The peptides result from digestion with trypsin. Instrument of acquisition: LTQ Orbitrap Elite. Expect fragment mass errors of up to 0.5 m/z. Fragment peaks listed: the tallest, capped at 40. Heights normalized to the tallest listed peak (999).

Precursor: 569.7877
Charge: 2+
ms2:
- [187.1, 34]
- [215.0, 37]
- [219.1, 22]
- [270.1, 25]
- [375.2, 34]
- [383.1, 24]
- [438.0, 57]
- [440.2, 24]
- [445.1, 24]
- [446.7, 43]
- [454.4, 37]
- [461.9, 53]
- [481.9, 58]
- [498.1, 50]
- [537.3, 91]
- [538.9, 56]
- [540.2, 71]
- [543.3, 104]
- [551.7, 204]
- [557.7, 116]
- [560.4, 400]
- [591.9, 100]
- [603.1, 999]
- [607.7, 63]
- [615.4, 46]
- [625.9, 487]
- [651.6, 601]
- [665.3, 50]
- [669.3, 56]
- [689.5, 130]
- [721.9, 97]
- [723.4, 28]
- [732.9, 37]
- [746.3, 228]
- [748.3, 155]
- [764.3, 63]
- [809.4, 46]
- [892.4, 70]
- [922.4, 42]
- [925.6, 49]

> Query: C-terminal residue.
Lysine, symbol K.

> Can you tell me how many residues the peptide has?
Residues: 9.

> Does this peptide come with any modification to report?
Yes; oxidation on M8 and a heavy SILAC label on K9.

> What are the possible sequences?
VFQVEYAM[Oxidation]K[Label:13C(6)15N(2)]
Confidence: 90%
Runners-up: none in contention

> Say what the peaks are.
| m/z | ion |
|---|---|
| 603.1 | b5 |
| 560.4 | parent-18^2 |
| 746.3 | y6-18 |
| 748.3 | b6-18 |
| 892.4 | y7 |
| 764.3 | y6 |
| 665.3 | y5 |
| 809.4 | a7 |
| 446.7 | y7^2 |
| 375.2 | b3 |
| 219.1 | a2 |

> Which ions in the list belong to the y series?
y5, y6 and y7.

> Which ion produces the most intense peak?
For m/z 603.1, the assignment is b5: the first 5 residues (VFQVE), charge 1+.